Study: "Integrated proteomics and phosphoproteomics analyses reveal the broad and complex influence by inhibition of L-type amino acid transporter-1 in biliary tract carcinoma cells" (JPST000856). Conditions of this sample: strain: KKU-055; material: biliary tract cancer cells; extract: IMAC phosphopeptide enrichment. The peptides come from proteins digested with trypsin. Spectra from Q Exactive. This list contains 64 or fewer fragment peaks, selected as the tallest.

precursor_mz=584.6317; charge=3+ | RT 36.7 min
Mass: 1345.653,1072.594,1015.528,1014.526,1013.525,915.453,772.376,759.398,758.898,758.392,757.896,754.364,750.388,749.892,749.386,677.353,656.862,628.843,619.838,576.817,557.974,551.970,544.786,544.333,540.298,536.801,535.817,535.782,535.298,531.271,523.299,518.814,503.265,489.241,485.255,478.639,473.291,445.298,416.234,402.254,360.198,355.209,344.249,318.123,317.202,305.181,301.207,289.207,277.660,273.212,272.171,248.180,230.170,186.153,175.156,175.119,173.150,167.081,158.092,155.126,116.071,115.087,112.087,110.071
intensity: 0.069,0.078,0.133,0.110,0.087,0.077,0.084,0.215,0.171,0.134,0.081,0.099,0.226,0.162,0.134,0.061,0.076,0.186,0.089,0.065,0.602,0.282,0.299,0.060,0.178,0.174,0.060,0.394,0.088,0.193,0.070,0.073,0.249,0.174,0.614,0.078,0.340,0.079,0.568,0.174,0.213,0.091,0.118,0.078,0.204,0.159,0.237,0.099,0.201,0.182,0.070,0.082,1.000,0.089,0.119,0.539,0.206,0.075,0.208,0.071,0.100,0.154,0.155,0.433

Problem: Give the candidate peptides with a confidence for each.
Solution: (+229.16)-ADS(+79.97)PPK(+229.16)EEQGR (almost certain)

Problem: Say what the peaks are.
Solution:
Imm-R-NH3 112.087
y1-NH3 158.092
y1 175.119
intact tag 230.170
a1 273.212
b1 301.207
y3 360.198
b2 416.234
b3-H3PO4 485.255
y4 489.241
b6-H3PO4 2+ 518.814
y7 2+ 536.801
prec-H3PO4 3+ 551.970
y8-NH3 2+ 576.817
y9-H3PO4 2+ 619.838
y10-H3PO4 2+ 677.353
y7 1072.594

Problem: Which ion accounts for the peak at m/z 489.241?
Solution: The signal at m/z 489.241 is annotated y4: the last 4 residues (EQGR), charge 1+.

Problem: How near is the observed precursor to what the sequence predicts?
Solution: With a calculated m/z of 584.6292, the error comes to +4.3 ppm.